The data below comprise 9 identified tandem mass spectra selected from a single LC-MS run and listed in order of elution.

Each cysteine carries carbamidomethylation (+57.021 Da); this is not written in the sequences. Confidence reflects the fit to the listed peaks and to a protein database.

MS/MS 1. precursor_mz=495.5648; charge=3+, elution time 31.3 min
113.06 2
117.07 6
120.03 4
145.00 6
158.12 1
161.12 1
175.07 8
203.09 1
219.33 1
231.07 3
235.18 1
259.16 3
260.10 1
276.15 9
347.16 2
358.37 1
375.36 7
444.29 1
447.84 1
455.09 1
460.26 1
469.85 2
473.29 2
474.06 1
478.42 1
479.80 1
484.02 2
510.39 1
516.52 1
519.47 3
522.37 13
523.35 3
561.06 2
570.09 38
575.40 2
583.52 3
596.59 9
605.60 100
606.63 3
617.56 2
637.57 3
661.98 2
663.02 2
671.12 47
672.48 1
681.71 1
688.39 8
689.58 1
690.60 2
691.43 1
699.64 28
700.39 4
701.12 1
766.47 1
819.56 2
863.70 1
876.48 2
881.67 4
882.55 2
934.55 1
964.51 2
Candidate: SGMATRDEDFVTR
Match confidence: high, 99%
Could also be: n/a
Calculated mass: 1483.6725 Da
Intensity explained: 78%
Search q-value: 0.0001
Matched peaks:
175.07 y_1
375.36 y_3
522.37 y_4
637.57 y_5
519.47 y_8++
570.09 y_9++
671.12 y_11++
699.64 y_12++
145.00 b_2
661.98 y_11-H2O++
473.29 b_9-H2O++
117.07 a_2
276.15 y_2 or b_3
596.59 b_11-H2O++ or y_10-H2O++
605.60 y_10++ or b_11++
120.03 imm F
523.35 y_4 iso1

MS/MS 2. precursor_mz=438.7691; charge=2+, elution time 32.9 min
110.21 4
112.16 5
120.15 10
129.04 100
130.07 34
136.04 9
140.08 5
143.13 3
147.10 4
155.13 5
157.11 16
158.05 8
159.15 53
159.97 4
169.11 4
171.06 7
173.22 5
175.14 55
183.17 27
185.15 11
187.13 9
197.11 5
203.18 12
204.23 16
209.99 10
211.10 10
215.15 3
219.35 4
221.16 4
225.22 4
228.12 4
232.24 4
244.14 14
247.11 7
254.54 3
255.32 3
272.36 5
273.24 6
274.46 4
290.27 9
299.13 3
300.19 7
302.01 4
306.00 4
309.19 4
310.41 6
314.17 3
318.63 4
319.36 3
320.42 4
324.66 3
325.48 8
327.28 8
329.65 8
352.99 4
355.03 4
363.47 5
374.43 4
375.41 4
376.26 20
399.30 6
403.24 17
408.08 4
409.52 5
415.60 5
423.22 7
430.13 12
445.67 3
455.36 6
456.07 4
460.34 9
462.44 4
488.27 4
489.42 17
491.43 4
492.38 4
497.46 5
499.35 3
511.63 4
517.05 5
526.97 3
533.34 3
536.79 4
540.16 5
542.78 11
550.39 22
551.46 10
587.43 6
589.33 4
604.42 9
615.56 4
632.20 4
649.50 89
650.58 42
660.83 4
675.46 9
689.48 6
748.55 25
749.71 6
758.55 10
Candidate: KVVFLDR
Match confidence: high, 99%
Could also be: n/a
Calculated mass: 875.5229 Da
Intensity explained: 34%
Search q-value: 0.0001
Matched peaks:
175.14 y_1
290.27 y_2
403.24 y_3
550.39 y_4
649.50 y_5
325.48 y_5++
748.55 y_6
327.28 b_3
587.43 b_5
157.11 y_1-H2O
273.24 y_2-NH3
533.34 y_4-NH3
430.13 precursor-H2O++
120.15 imm F
551.46 y_4 iso1
650.58 y_5 iso1
749.71 y_6 iso1

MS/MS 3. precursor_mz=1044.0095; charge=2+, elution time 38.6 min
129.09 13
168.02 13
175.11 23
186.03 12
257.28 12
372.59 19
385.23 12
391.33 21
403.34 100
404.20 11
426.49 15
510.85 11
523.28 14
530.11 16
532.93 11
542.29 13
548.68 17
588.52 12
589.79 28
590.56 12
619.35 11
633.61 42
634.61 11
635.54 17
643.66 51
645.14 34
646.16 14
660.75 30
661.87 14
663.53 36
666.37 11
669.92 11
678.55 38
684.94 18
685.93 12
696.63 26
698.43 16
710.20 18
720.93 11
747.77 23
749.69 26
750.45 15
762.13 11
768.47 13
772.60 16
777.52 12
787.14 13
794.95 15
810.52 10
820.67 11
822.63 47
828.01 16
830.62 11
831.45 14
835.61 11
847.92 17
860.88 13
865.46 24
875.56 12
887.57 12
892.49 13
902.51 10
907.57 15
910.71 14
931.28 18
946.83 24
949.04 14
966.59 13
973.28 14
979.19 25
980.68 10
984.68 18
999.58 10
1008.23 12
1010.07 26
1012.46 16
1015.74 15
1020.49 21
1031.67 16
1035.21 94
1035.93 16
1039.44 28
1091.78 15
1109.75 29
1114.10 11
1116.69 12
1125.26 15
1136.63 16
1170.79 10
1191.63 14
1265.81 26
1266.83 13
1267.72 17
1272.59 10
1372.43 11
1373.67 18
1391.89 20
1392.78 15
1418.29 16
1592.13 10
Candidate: SLHGAGALDMPEPDHRLDR
Match confidence: fairly high, 90%
Could also be: n/a
Calculated mass: 2086.0014 Da
Intensity explained: 27%
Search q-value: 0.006
Matched peaks:
175.11 y_1
403.34 y_3
696.63 y_5
1265.81 y_10
633.61 y_10++
747.77 y_12++
875.56 y_16++
523.28 b_6
822.63 b_9
1391.89 b_14
678.55 y_5-H2O
1035.21 precursor-H2O++
404.20 y_3 iso1
1266.83 y_10 iso1
1392.78 b_14 iso1

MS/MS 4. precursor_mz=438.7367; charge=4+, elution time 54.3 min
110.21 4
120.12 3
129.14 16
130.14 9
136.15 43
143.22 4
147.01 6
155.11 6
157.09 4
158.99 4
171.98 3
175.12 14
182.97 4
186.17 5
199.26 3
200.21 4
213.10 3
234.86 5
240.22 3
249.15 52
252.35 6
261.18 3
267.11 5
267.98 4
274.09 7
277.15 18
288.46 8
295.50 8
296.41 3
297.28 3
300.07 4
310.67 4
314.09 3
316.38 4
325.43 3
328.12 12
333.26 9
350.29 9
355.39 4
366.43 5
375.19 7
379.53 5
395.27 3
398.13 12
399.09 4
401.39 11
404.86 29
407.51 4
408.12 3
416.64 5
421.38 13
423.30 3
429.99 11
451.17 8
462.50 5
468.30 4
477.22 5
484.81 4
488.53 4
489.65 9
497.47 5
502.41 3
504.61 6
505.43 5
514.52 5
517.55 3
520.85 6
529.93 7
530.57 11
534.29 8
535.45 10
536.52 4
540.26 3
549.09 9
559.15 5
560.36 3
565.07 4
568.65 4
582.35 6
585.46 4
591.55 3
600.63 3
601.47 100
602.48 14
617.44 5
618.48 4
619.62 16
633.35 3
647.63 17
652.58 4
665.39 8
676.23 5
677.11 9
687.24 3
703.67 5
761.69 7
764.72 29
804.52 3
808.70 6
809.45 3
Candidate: VLHPGLPDDPGHAIWK
Match confidence: high, 99%
Could also be: n/a
Calculated mass: 1750.9155 Da
Intensity explained: 10%
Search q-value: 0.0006
Matched peaks:
147.01 y_1
333.26 y_2
404.86 y_7++
213.10 b_2
350.29 b_3
617.44 b_6
129.14 y_1-H2O

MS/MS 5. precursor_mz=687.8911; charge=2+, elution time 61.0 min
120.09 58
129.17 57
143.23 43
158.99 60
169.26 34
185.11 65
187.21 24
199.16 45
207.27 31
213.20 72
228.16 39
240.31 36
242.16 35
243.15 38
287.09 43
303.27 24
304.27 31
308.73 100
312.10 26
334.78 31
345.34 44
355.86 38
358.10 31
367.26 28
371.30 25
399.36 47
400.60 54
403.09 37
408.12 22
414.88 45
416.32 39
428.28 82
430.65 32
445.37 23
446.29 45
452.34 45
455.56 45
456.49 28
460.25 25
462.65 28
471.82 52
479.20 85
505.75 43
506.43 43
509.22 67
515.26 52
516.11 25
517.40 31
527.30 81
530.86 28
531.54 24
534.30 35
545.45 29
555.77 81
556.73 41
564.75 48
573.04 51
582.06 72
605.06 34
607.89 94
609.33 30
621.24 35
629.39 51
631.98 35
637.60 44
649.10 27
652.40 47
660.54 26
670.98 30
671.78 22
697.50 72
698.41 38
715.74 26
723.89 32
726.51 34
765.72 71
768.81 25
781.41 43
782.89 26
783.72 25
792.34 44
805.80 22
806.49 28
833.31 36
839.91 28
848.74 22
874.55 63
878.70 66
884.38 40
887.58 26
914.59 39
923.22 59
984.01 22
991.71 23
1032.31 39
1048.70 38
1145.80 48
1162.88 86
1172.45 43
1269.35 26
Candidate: IVNGLLDEAFKR
Match confidence: fairly high, 95%
Could also be: n/a
Calculated mass: 1373.7667 Da
Intensity explained: 13%
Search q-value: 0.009
Matched peaks:
303.27 y_2
765.72 y_6
878.70 y_7
991.71 y_8
1048.70 y_9
1162.88 y_10
582.06 y_10++
213.20 b_2
367.26 b_4-NH3
120.09 imm F

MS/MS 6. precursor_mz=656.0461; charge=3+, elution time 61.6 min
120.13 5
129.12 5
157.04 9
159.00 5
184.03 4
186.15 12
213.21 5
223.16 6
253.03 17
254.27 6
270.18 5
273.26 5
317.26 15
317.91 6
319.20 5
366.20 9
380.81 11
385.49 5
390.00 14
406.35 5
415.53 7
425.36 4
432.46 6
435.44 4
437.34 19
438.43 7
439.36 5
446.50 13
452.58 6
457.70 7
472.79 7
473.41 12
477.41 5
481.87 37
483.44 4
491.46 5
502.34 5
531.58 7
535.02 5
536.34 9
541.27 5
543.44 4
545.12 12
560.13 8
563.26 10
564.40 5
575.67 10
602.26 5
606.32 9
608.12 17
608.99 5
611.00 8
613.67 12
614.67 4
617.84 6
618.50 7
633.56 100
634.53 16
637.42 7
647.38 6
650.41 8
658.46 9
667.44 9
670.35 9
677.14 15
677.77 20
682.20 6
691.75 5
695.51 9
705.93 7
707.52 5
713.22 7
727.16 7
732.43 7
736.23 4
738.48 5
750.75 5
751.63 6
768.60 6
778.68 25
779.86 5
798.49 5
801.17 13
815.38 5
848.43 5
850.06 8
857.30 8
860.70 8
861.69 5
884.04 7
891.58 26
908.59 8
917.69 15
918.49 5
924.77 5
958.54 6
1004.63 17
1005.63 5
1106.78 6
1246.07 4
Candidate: LRPNSPLLASGQVPVVYR
Match confidence: high, 99%
Could also be: n/a
Calculated mass: 1965.1160 Da
Intensity explained: 42%
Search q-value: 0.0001
Matched peaks:
437.34 y_3
536.34 y_4
633.56 y_5
317.26 y_5++
732.43 y_6
860.70 y_7
917.69 y_8
1004.63 y_9
270.18 b_2
778.68 b_7
390.00 b_7++
891.58 b_8
446.50 b_8++
481.87 b_9++
1106.78 b_11
667.44 b_13++
545.12 b_11-H2O++
658.46 b_13-H2O++
438.43 y_3 iso1
634.53 y_5 iso1
779.86 b_7 iso1
861.69 y_7 iso1
1005.63 y_9 iso1

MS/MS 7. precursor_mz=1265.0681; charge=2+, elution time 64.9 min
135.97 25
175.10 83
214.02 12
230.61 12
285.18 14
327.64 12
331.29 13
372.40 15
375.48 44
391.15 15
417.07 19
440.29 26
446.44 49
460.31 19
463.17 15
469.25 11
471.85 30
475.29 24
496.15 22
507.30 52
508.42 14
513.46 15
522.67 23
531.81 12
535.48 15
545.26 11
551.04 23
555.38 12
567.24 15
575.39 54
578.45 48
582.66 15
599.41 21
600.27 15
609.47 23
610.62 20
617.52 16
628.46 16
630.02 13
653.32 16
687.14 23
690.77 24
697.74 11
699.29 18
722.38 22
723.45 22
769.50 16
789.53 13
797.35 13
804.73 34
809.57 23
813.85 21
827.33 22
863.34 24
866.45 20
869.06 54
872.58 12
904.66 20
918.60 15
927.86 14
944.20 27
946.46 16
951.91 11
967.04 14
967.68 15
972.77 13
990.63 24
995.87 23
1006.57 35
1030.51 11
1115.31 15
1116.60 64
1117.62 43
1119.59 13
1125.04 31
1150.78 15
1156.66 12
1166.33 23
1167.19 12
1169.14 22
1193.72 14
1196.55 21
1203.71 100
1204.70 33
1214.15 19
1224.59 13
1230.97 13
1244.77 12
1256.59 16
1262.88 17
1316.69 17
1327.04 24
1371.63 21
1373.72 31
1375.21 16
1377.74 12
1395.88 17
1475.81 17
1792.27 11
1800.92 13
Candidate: TM[Oxidation]NTYLGACQGLSPDDVDEATVR
Match confidence: high, 99%
Could also be: n/a
Calculated mass: 2528.1159 Da
Intensity explained: 32%
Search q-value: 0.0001
Matched peaks:
175.10 y_1
375.48 y_3
446.44 y_4
575.39 y_5
789.53 y_7
904.66 y_8
1116.60 y_10
1203.71 y_11
1316.69 y_12
1373.72 y_13
797.35 b_7
1156.66 b_10
609.47 b_5-H2O
722.38 b_6-H2O
723.45 b_6-NH3
1196.55 b_11-NH3
1395.88 b_13-H2O
599.41 a_5
769.50 a_7
1117.62 y_10 iso1
1204.70 y_11 iso1

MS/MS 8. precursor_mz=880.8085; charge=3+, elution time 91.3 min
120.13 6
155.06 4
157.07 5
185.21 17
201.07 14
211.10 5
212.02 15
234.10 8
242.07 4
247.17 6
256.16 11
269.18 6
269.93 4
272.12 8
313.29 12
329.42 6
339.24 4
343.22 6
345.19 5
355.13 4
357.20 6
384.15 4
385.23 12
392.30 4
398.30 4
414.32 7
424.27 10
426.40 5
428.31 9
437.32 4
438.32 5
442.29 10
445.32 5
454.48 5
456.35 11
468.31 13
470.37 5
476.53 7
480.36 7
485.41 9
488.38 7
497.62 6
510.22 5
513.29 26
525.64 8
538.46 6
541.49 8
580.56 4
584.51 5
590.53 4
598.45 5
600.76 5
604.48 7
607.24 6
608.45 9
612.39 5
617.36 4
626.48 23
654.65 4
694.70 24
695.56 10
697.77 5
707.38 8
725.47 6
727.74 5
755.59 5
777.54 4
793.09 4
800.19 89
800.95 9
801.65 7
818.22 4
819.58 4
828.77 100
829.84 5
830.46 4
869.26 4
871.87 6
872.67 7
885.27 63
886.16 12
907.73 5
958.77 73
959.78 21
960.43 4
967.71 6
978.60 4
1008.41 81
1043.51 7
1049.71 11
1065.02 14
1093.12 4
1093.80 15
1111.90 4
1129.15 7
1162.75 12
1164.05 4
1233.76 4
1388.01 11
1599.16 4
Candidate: ALAEAGIVFIGPNPGAIAAMGDKIESK
Match confidence: high, 99%
Could also be: n/a
Calculated mass: 2639.3993 Da
Intensity explained: 62%
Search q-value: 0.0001
Matched peaks:
234.10 y_2
476.53 y_4
604.48 y_5
907.73 y_8
978.60 y_9
1049.71 y_10
525.64 y_10++
1162.75 y_11
1233.76 y_12
1388.01 y_14
694.70 y_14++
800.19 y_16++
828.77 y_17++
885.27 y_18++
958.77 y_19++
1008.41 y_20++
1065.02 y_21++
1093.12 y_22++
185.21 b_2
256.16 b_3
385.23 b_4
456.35 b_5
513.29 b_6
626.48 b_7
725.47 b_8
872.67 b_9
345.19 y_3-H2O
438.32 b_5-H2O
608.45 b_7-H2O
707.38 b_8-H2O
967.71 b_10-H2O
428.31 a_5
485.41 a_6
120.13 imm F

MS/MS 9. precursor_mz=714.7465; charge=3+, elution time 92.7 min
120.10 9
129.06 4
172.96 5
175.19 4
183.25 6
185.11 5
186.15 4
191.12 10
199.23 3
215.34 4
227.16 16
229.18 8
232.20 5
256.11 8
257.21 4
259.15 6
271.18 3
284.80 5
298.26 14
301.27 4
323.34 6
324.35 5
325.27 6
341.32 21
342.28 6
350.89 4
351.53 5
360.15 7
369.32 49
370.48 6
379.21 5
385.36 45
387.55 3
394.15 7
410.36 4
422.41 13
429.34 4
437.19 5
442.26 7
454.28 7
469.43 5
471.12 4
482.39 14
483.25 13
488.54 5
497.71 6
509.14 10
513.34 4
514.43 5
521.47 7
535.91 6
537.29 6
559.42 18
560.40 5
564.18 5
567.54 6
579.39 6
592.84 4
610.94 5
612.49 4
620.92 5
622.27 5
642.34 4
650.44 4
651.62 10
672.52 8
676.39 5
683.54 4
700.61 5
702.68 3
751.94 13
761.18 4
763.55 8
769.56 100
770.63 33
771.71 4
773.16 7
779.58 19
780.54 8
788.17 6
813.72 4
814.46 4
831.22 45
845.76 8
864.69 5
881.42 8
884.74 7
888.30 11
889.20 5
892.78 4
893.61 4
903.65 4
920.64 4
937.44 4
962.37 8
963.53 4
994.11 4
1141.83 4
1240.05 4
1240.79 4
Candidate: ILAAIPGPVAVEEIPIAQGAGR
Match confidence: high, 99%
Could also be: n/a
Calculated mass: 2141.2208 Da
Intensity explained: 46%
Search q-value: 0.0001
Matched peaks:
175.19 y_1
232.20 y_2
360.15 y_4
559.42 y_6
672.52 y_7
769.56 y_8
385.36 y_8++
831.22 y_17++
227.16 b_2
298.26 b_3
369.32 b_4
482.39 b_5
579.39 b_6
903.65 b_10
199.23 a_2
341.32 a_4
370.48 b_4 iso1
560.40 y_6 iso1
770.63 y_8 iso1

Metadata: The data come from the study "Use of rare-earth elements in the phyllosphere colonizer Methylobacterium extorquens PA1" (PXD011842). The sample was sourced from Methylorubrum extorquens PA1. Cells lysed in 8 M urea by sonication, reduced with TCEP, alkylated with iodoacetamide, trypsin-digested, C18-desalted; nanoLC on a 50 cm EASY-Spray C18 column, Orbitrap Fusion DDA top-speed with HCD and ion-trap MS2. Sample conditions: strain: PA1; material: bacterial cells. The protein sample was treated with trypsin for digestion. Fragmentation by HCD; spectra measured on Orbitrap Fusion. Fragments were measured at unit resolution, so match them within 0.5 m/z.